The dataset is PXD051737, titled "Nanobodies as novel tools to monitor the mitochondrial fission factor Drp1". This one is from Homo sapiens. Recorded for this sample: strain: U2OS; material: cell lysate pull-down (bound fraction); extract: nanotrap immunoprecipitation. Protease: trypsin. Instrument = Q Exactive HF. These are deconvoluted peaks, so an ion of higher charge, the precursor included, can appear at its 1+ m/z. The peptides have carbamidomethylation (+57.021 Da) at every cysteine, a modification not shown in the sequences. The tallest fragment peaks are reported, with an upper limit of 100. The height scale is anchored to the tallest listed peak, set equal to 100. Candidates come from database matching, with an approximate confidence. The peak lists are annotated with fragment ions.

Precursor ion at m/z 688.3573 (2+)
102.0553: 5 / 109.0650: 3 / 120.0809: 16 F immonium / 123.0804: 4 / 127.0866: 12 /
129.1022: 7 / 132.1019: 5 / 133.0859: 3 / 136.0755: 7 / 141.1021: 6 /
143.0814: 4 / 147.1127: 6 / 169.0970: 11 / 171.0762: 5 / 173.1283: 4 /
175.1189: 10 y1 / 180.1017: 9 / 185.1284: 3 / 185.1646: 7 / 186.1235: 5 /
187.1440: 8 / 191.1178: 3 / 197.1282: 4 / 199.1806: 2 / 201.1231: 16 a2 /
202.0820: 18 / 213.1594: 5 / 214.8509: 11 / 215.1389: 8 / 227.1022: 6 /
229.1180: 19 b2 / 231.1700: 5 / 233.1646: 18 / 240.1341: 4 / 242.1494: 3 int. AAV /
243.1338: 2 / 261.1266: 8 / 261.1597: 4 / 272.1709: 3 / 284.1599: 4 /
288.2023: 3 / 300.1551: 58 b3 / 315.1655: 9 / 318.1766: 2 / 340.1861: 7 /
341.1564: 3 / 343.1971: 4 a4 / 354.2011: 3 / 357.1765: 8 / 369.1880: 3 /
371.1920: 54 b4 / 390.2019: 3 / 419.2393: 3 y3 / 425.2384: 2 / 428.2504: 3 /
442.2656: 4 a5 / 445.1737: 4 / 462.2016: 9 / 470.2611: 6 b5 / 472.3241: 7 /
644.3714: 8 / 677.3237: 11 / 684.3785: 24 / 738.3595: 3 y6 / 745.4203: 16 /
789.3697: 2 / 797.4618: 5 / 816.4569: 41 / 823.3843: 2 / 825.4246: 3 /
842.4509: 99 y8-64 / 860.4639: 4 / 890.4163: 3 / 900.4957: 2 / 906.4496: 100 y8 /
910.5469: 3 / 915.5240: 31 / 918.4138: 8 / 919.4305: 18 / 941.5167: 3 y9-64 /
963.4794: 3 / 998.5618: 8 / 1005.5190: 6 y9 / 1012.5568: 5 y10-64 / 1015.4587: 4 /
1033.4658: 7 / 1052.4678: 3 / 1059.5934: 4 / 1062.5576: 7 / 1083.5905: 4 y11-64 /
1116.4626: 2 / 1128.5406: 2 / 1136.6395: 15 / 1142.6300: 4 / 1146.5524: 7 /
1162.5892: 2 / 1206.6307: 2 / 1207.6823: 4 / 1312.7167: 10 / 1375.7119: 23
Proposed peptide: DIAAVPATAM[Oxidation]PFR
Certainty: 0.98
Could also be: none found
Modifications: oxidation on M10
Calculated mass: 1374.6966 Da
Error: +2.5 ppm
Intensity explained: 42%
Protein: Fatty acid synthase (FASN, P49327)
Position in protein: 456-468
Cleavage: one end was not made by the enzyme
Residues the ladder does not order: D1-I2, P6-A7, T8-M10, P11-F12